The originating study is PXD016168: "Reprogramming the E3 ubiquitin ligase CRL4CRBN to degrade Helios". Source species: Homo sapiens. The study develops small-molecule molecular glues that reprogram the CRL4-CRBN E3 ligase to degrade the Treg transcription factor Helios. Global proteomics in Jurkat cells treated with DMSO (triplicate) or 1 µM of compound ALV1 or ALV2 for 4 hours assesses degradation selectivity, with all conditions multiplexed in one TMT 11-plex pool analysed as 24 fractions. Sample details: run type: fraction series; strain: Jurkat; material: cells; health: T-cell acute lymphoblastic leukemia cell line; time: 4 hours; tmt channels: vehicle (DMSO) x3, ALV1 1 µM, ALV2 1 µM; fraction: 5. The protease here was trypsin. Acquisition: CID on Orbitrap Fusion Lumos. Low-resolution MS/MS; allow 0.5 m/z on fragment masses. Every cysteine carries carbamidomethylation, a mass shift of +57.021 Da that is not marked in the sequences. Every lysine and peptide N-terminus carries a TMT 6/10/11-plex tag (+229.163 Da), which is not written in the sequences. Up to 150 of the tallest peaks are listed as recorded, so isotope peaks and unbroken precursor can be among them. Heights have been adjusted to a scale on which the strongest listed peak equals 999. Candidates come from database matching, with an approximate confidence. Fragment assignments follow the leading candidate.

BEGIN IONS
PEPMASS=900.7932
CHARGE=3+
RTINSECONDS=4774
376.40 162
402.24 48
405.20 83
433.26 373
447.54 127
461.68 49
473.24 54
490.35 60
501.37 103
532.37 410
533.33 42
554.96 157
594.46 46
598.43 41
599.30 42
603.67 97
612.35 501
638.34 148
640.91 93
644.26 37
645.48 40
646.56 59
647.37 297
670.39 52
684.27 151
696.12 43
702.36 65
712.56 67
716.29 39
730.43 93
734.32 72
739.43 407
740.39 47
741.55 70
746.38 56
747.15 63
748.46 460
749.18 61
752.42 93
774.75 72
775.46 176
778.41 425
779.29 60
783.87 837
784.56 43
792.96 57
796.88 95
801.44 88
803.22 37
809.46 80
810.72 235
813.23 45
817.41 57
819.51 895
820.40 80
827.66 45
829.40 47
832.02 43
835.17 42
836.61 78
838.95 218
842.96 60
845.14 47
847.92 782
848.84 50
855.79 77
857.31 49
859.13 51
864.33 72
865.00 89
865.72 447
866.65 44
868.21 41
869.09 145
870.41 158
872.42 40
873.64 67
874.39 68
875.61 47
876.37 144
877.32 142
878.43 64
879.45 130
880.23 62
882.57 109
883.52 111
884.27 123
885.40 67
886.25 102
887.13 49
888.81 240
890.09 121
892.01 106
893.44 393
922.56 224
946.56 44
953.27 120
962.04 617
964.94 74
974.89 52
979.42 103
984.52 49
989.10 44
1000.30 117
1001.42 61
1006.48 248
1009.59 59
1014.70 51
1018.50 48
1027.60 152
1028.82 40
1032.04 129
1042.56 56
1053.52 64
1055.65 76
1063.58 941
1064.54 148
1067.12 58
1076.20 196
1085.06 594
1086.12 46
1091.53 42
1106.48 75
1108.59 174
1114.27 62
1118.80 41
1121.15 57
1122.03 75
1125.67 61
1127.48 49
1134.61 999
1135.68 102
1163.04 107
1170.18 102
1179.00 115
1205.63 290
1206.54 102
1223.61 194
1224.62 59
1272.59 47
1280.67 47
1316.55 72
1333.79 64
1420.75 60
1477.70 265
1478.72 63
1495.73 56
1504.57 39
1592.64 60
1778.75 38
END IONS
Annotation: 376.40 y1, 433.26 y2, 532.37 y3, 647.37 y4, 778.41 y5, 893.44 y6, 1006.48 y7, 1063.58 y8, 1134.61 y9, 1205.63 y10, 1333.79 y11, 1420.75 y12, 1477.70 y13, 739.43 y13(2+), 796.88 y14(2+), 1778.75 y16, 890.09 y16(2+), 946.56 y17(2+), 1032.04 y19(2+), 402.24 b2, 501.37 b3, 638.34 b4, 752.42 b5, 809.46 b6, 405.20 b6(2+), 922.56 b7, 979.42 b8, 1108.59 b9, 554.96 b9(2+), 1223.61 b10, 612.35 b10(2+), 1280.67 b11, 640.91 b11(2+), 684.27 b12(2+), 1495.73 b13, 748.46 b13(2+), 783.87 b14(2+), 819.51 b15(2+), 847.92 b16(2+), 962.04 b18(2+), 1027.60 b19(2+), 1085.06 b20(2+), 1163.04 b22(2+), 876.37 y6-NH3, 730.43 y13-H2O(2+), 838.95 b16-H2O(2+), 1076.20 b20-H2O(2+), 533.33 y3+i, 779.29 y5+i, 1064.54 y8+i, 1135.68 y9+i, 1224.62 b10+i
Call: TAVHNGLGEN[Deamidated]GSQAAGLDMDVGK (0.99)
PTMs: deamidation on N10
Elemental formula: C107[13C]8H188N30[15N]2O40S
Monoisotopic mass: 2699.3590 Da
Error: -0.5 ppm
Intensity explained: 65%
Bond coverage: 21 of 22
From protein: NAD kinase (NADK, O95544)
Measured neutral mass: 2699.358 Da
Residues whose order the peaks leave open: T1-A2